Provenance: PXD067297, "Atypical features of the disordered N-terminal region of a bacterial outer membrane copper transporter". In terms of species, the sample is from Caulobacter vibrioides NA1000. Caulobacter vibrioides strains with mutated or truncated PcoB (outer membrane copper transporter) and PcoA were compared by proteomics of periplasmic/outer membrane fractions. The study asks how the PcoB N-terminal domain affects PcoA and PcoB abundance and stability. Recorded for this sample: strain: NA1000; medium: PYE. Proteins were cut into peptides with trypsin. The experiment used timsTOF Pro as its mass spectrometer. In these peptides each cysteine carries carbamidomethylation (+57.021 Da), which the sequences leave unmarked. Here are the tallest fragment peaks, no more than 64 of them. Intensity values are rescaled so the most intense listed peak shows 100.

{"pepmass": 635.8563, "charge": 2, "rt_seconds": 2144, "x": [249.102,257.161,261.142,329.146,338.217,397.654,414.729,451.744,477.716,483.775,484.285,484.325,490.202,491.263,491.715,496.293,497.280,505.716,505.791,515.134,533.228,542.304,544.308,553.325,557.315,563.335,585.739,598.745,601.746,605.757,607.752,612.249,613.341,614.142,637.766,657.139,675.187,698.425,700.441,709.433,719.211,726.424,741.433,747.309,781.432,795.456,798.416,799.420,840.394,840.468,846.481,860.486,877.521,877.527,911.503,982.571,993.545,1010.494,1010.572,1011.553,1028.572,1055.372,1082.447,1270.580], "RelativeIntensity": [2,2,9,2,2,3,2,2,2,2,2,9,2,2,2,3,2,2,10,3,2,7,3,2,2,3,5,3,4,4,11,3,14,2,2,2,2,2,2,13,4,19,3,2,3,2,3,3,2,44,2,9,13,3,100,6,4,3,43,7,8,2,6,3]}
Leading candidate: RNLTGAINAVIE - secure
Modified residues: none
Molecular formula: C54H95N17O18
Explained intensity: 59%
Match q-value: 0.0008
Protein: Nucleoside diphosphate kinase (ndk, B8GW43)
Specificity: one end was not made by the enzyme
Peak annotations: 261.142 is y2 | 542.304 is b5 | 613.341 is b6 | 726.424 is b7 | 840.468 is b8 | 911.503 is b9 | 1010.572 is b10 | 505.791 is b10(2+) | 993.545 is b10-NH3 | 497.280 is b10-NH3(2+) | 553.325 is b11-H2O(2+) | 698.425 is a7 | 982.571 is a10